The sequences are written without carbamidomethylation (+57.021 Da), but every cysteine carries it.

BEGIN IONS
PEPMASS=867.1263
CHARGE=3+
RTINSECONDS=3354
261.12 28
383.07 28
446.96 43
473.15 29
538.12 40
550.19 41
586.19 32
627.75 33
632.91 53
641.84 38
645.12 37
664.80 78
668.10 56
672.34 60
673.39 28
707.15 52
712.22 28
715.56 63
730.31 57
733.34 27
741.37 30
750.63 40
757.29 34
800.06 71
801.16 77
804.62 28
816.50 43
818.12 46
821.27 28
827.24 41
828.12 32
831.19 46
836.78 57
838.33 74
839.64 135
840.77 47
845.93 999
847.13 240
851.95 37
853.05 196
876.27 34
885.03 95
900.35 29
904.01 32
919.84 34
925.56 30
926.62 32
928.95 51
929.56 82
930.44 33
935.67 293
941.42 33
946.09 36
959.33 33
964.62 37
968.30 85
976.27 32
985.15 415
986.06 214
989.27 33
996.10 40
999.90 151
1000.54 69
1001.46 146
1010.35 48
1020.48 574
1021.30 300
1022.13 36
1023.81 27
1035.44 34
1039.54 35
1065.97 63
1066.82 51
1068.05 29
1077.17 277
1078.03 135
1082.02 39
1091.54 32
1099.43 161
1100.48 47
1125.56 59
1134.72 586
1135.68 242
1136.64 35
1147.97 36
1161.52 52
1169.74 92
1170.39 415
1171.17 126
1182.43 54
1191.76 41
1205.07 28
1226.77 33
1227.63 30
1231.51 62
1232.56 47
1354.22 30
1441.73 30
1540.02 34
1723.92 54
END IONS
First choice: M[Oxidation]LADLAVTDAAAFTAVAEQAKAALAK plus a sodium ion in place of a proton (+21.982 Da), site not determined
Conf.: highly likely
Species: Trichococcus patagoniensis
Neutral mass: 2598.357 Da
Identified fragments: 261.12 b2, 446.96 b4, 473.15 y5, 664.80 b13^2+, 672.34 y7, 673.39 y7 13C, 712.22 b7-H2O, 730.31 b7, 816.50 y17^2+, 831.19 b8, 885.03 y18^2+, 900.35 b18^2+, 929.56 y9, 930.44 y9 13C, 935.67 y19^2+, 968.30 b9, 985.15 y20^2+, 999.90 b20^2+, 1000.54 y10, 1020.48 y21^2+, 1039.54 b10, 1077.17 y22^2+, 1099.43 y11 or b22^2+, 1134.72 y23^2+, 1169.74 y24^2+

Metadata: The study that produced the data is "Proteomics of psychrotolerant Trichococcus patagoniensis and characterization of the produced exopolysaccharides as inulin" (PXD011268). The sample material stems from Trichococcus patagoniensis. The sample: strain: DSM 18806T; material: cells; treatment: growth at 0 °C; extract: French press lysate, in-gel tryptic digest; fraction: gel slice d. For digestion, trypsin was used. Instrument: LTQ Orbitrap, CID. The fragment scans are low resolution (about ±0.5 m/z).